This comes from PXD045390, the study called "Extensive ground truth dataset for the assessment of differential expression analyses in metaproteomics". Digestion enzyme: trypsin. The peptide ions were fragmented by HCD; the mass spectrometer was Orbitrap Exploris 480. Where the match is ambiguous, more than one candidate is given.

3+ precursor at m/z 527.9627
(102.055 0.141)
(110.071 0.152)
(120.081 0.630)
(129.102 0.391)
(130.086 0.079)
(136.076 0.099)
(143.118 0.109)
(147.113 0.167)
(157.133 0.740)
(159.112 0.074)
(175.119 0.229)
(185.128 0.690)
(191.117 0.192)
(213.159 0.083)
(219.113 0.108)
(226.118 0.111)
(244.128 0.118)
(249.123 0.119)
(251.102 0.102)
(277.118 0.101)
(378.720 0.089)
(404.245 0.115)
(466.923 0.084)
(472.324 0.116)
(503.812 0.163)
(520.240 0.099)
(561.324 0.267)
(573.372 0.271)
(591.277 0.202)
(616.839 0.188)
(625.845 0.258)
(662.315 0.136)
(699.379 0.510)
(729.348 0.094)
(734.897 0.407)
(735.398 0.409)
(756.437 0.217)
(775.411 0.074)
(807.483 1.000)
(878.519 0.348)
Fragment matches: 175.119 [y1] | 472.324 [y4] | 573.372 [y5] | 807.483 [y7] | 404.245 [y7(2+)] | 878.519 [y8] | 503.812 [y9(2+)] | 561.324 [y10(2+)] | 625.845 [y11(2+)] | 699.379 [y12(2+)] | 734.897 [y13(2+)] | 185.128 [b2] | 616.839 [y11-H2O(2+)] | 157.133 [a2] | 191.117 [internal-AF-CO] | 219.113 [internal-AF] | 244.128 [internal-DK] | 249.123 [internal-FE-CO] | 277.118 [internal-FE] | 520.240 [internal-FEDK] | 102.055 [imm(E)] | 110.071 [imm(H)] | 120.081 [imm(F)] | 735.398 [y13(2+) isotope]
Likeliest peptide: IAFEDKAPHTALLR (confidence 65%) or LAFEDKAPHTALLR (confidence 30%)